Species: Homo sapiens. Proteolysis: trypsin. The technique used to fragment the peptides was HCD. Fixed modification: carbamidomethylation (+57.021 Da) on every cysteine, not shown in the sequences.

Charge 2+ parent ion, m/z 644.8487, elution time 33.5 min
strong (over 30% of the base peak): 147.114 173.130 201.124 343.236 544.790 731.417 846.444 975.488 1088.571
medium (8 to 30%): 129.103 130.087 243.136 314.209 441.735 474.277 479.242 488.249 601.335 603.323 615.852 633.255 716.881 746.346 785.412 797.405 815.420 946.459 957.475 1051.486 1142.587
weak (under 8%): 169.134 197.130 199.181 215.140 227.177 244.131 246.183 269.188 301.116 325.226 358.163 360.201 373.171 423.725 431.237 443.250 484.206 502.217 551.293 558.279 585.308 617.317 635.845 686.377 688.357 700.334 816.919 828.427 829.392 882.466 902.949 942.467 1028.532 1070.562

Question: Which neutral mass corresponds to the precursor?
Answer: Mass (neutral) 1287.683 Da, computed as (m/z − 1.00728) × 2.

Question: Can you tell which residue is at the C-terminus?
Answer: Lysine, symbol K.

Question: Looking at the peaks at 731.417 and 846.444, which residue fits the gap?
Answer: Gap: 115.027 | Match: aspartate (D) | Residue mass: 115.027

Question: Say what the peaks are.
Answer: {"y8": 975.488, "a2": 173.130, "y9^2+": 544.790, "b2": 201.124, "y9": 1088.571, "y7": 846.444, "y3": 343.236, "y1": 147.114, "y6": 731.417, "b8": 946.459, "y4": 474.277, "b7": 815.420, "y1-H2O": 129.103, "y1-NH3": 130.087, "b3": 314.209, "y5": 603.323, "y8-H2O": 957.475, "y8-H2O^2+": 479.242, "y10^2+": 601.335, "y8^2+": 488.249, "int. IE": 243.136, "b7-H2O": 797.405, "b10": 1142.587, "int. PV": 197.130, "int. IE-CO": 215.140, "int. IED": 358.163, "y7-H2O": 828.427, "int. PV-CO": 169.134, "y2": 246.183, "parent-H2O^2+": 635.845, "y7^2+": 423.725, "b5": 558.279, "b6": 686.377, "b4": 443.250, "y5-H2O": 585.308, "int. DK": 244.131, "int. EDKE": 502.217, "int. LI-CO": 199.181, "int. EDK": 373.171, "y3-H2O": 325.226, "y9-H2O": 1070.562, "int. LI": 227.177}

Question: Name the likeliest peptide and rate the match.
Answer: SLIEDKEMPVK
Probability correct: 0.99

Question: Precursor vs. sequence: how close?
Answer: Calculated m/z 644.8445 implies an error of +6.5 ppm.

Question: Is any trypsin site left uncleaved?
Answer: 1, on the C-terminal side of K6.